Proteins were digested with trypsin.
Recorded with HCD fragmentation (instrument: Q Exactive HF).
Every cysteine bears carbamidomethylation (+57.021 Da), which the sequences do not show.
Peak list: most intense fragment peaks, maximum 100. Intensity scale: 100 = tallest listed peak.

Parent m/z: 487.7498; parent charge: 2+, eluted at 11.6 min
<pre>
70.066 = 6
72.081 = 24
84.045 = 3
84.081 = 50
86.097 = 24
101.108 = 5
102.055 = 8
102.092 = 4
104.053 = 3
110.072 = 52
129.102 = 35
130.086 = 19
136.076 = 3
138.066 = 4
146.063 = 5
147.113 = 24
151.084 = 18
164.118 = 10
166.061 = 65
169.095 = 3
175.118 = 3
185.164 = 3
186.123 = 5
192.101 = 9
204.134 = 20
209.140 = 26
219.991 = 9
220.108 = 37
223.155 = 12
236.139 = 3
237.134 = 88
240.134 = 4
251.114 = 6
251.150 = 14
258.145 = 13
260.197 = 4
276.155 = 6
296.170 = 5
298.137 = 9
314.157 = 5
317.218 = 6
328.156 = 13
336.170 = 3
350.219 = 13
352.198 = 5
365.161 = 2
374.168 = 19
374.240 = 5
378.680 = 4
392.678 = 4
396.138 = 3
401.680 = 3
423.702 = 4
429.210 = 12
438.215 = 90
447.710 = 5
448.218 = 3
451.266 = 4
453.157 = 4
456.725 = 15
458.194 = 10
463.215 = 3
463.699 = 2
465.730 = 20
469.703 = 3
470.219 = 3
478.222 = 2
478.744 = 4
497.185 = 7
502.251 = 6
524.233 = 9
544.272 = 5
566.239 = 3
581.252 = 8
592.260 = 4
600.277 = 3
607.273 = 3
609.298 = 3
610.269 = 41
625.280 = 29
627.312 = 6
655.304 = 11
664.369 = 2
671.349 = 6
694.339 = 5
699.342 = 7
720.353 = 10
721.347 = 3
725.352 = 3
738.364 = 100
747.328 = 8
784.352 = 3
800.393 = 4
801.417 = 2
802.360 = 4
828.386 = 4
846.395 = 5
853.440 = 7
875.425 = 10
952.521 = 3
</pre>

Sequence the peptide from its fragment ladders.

The precursor at m/z 487.7498, charge 2+, has a neutral mass of 973.485 Da.

y ions: C-terminus first, starting mass water plus a proton (19.018):
y1 147.113: +128.095 = K
y2 276.155: +129.042 = E
y 625.280: +349.125 = a mass that would fit W + Y
y 738.364: +113.084 = L/I
y 875.425: +137.061 = H
The whole peptide (MH+) lies 99.07 above the last y ion, matching V

b series read N-terminus first; origin at a proton (1.007):
b2 237.134: +236.127 = a mass that would fit H + V
b3 350.219: +113.085 = L/I
b 699.342: +349.123 = a mass that would fit W + Y
b 828.386: +129.044 = E
Last b -> MH+ - H2O (whole peptide): 128.10 = K

Partial sequence: VHL(349.123 Da)EK. L = Leu or Ile.

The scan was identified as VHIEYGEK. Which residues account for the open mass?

The gap of 349.123 is EYG, calculated 349.127.
The peptide's calculated mass is 973.487 Da.

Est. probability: 99%
Annotated peaks: y(6) (738.364), y(7) 2+ (438.215), b(2) (237.134), H immonium (110.072), K-NH3 immonium (84.081), y(1)-H2O (129.102), y(5) (625.280), a(2) (209.140), y(1) (147.113), V immonium (72.081), L/I immonium (86.097), y(1)-NH3 (130.086), HI internal (251.150), b(3) (350.219), y(2)-H2O (258.145), HI-CO internal (223.155), y(7)-H2O 2+ (429.210), y(7) (875.425), y(6)-H2O (720.353), E immonium (102.055), b(6) (699.342), y(2) (276.155), a(6) (671.349), K immonium (101.108), precursor-H2O 2+ (478.744), a(7) (800.393), b(4) 2+ (240.134), b(7) (828.386), IEYG internal (463.215), E-H2O immonium (84.045), Y immonium (136.076), y(6)-NH3 (721.347), y(5)-H2O (607.273)